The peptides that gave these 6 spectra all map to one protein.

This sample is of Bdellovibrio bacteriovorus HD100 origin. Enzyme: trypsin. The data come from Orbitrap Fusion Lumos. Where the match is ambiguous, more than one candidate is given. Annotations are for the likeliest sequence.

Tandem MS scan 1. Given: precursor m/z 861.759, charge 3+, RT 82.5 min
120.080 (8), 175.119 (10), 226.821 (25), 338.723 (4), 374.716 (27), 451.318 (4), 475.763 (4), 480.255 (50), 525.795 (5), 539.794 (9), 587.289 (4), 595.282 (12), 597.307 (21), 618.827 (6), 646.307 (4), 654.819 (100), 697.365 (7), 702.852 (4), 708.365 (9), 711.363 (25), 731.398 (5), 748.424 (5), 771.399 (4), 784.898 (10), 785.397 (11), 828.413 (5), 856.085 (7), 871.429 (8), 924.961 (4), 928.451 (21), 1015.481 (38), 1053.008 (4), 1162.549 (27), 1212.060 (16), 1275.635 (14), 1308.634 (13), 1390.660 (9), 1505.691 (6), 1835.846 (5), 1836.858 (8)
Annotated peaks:
120.080: immonium F
175.119: y1
374.716: b4^2
475.763: b6^2
480.255: y4
539.794: b7^2
595.282: y5
597.307: b8^2
646.307: b9-17^2
654.819: b9^2
702.852: b10-17^2
708.365: y6
711.363: b10^2
731.398: b4-17
748.424: b4
784.898: b11^2
785.397: b11^2 iso1
828.413: b12^2
856.085: precursor-17^3
871.429: y7
928.451: y8
1015.481: y9
1162.549: y10
1275.635: y11
1308.634: b9
1390.660: y12
1505.691: y13
1835.846: y16
1836.858: y16 iso1
Candidate: (+304.21)-RTADTTQDDLFSGYLDSFAR
Confidence: 99%

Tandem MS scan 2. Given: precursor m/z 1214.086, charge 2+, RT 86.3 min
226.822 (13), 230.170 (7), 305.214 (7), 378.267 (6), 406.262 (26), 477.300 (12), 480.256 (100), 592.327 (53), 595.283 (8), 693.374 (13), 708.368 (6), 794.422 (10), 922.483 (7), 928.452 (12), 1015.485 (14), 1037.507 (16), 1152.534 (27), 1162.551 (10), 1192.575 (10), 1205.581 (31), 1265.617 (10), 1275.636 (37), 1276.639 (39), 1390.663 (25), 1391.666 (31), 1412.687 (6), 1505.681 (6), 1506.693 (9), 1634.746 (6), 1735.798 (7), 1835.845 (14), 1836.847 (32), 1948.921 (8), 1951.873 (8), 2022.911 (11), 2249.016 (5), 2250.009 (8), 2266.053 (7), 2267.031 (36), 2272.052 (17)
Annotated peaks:
305.214: tag ion
378.267: a1
406.262: b1
477.300: b2
480.256: y4
592.327: b3
595.283: y5
693.374: b4
708.368: y6
794.422: b5
922.483: b6
928.452: y8
1015.485: y9
1037.507: b7
1152.534: b8
1162.551: y10
1205.581: precursor-17^2
1265.617: b9
1275.636: y11
1276.639: y11 iso1
1390.663: y12
1391.666: y12 iso1
1412.687: b10
1505.681: y13
1506.693: y13 iso1
1835.845: y16
Candidate: (+304.21)-TADTTQDDLFSGYLDSFAR
Confidence: 99%

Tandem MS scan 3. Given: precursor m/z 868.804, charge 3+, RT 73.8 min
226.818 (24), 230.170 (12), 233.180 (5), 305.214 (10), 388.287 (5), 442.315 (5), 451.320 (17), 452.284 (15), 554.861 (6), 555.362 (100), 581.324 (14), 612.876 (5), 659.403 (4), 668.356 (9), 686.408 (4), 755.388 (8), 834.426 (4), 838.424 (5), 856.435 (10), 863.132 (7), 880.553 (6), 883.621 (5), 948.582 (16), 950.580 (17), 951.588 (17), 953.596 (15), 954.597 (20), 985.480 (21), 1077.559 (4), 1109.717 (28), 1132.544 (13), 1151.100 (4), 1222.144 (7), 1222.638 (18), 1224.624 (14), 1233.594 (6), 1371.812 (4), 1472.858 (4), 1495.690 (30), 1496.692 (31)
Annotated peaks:
305.214: tag ion
442.315: y2^2
451.320: y1
452.284: b1
555.362: y4^2
581.324: b2
612.876: y5^2
659.403: int. PEK(+304.21)
668.356: b3
686.408: y6^2
755.388: b4
838.424: b5-18
856.435: b5
863.132: precursor-17^3
883.621: y2
985.480: b6
1109.717: y4
1132.544: b7
1233.594: b8
1371.812: y6
1472.858: y7
1495.690: b10
1496.692: b10 iso1
Candidate: (+304.21)-FESSTEFTFDPEK(+304.21)K(+304.21)
Confidence: 99%

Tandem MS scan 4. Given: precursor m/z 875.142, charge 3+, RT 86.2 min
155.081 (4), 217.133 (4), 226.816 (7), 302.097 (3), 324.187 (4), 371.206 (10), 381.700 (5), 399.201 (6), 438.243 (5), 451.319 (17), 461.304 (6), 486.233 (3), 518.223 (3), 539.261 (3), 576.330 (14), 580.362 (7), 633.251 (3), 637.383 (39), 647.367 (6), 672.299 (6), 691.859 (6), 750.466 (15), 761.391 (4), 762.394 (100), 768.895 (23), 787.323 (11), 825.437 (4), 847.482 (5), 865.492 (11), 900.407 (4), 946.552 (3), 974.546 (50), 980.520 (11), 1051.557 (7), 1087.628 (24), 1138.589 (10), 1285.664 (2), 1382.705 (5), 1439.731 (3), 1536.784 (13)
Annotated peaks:
155.081: int. PG
302.097: int. DAD
399.201: int. PGPF
451.319: y1
461.304: b2
486.233: int. PGPFS
518.223: int. PFSAD
576.330: b3
580.362: y2
633.251: int. PFSADD
637.383: y3
647.367: b4
691.859: y10^2
750.466: y4
762.394: b5
768.895: y12^2
825.437: y13^2
847.482: y5-18
865.492: y5
946.552: a7
974.546: b7
980.520: y6
1051.557: y7
1087.628: b8
1138.589: y8
1285.664: y9
1382.705: y10
1439.731: y11
1536.784: y12
Candidate: (+304.21)-GVDADIVLPGPFSADDIGEK(+304.21)
Confidence: 99%

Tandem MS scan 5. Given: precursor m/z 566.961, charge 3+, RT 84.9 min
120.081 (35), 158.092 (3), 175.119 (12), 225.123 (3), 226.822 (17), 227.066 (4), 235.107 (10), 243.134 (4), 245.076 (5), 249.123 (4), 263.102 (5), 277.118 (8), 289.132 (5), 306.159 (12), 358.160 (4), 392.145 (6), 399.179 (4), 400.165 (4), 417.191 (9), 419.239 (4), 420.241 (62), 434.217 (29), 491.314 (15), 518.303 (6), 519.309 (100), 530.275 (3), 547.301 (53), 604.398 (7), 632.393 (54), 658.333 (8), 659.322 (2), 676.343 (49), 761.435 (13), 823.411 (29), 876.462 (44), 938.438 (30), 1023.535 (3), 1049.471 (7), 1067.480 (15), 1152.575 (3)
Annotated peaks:
120.081: immonium F
158.092: y1-17
175.119: y1
225.123: int. LE-18
227.066: int. ED-18
235.107: int. DF-28
243.134: int. LE
245.076: int. ED
249.123: int. FE-28
263.102: int. DF
277.118: int. FE
289.132: y2-17
306.159: y2
358.160: int. LED
392.145: int. EDF
417.191: y3-17
420.241: b1
434.217: y3
491.314: a2
519.309: b2
530.275: y4-17
547.301: y4
604.398: a3
632.393: b3
658.333: y5-18
659.322: y5-17
676.343: y5
761.435: b4
823.411: y6
876.462: b5
938.438: y7
1023.535: b6
1049.471: y8-18
1067.480: y8
1152.575: b7
Candidate: (+304.21)-DVLEDFEIQMR
Confidence: 99%

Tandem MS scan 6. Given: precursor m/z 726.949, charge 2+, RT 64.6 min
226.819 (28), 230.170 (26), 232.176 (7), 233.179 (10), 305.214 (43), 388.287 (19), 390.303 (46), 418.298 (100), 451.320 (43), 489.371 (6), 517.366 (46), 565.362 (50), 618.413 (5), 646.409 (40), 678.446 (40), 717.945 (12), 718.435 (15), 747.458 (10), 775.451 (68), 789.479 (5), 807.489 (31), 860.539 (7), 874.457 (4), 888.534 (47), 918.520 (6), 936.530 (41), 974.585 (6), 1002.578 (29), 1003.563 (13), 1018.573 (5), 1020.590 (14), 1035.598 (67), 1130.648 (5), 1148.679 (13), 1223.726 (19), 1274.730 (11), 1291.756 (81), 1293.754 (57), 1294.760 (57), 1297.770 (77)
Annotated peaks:
305.214: tag ion
390.303: a1
418.298: b1
451.320: y1
489.371: a2
517.366: b2
565.362: y2
618.413: a3
646.409: b3
678.446: y3
717.945: precursor-18^2
718.435: precursor-17^2
747.458: a4
775.451: b4
789.479: y4-18
807.489: y4
860.539: a5
888.534: b5
918.520: y5-18
936.530: y5
974.585: a6
1002.578: b6
1018.573: y6-17
1035.598: y6
Candidate: (+304.21)-IVEELNK(+304.21)
Confidence: 99%

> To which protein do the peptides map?
Tail-specific protease (prc, Q6MP94).

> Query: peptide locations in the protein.
FESSTEFTFDPEKK (131-144), RTADTTQDDLFSGYLDSFAR (192-211), TADTTQDDLFSGYLDSFAR (193-211), DVLEDFEIQMR (223-233), GVDADIVLPGPFSADDIGEK (518-537), IVEELNK (593-599).

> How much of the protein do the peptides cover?
Sequence coverage is 11% (72 of 673 residues).